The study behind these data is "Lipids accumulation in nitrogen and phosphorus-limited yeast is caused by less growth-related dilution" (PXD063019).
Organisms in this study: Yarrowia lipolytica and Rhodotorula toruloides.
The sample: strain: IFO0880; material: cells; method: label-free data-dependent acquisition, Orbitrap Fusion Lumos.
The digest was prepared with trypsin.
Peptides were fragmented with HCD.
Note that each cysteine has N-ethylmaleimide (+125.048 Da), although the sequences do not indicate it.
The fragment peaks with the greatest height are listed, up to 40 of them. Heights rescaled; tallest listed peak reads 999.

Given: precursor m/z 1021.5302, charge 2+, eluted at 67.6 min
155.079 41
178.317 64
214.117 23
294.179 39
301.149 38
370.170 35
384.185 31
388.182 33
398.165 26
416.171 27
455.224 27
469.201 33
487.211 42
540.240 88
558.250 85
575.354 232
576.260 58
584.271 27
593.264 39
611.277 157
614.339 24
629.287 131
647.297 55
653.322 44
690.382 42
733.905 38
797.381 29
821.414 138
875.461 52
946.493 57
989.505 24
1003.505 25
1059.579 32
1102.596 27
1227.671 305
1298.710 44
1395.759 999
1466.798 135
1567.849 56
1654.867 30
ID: AAASSSTAPAPALANADPALFK, secure
Modified residues: none | Molecular formula: C90H144N24O30 | Theoretical neutral mass: 2041.0480 Da | Precursor error: -1.1 ppm | Intensity explained: 76% | Cleavages seen: 14 of 21 | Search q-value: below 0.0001 | Cleavage: one end was not made by the enzyme
Peak labels:
155.079 41 unassigned
178.317 64 unassigned
214.117 23 b3
294.179 39 y2
301.149 38 b4
370.170 35 b5-H2O
384.185 31 unassigned
388.182 33 b5
398.165 26 internal NADP
416.171 27 unassigned
455.224 27 unassigned
469.201 33 unassigned
487.211 42 unassigned
540.240 88 unassigned
558.250 85 b7-H2O
575.354 232 y5
576.260 58 b7
584.271 27 unassigned
593.264 39 unassigned
611.277 157 unassigned
614.339 24 y12 2+
629.287 131 b8-H2O
647.297 55 b8
653.322 44 unassigned
690.382 42 y6
733.905 38 y15 2+
797.381 29 b10-H2O
821.414 138 unassigned
875.461 52 y8
946.493 57 y9
989.505 24 unassigned
1003.505 25 unassigned
1059.579 32 y10
1102.596 27 unassigned
1227.671 305 y12
1298.710 44 y13
1395.759 999 y14
1466.798 135 y15
1567.849 56 y16
1654.867 30 y17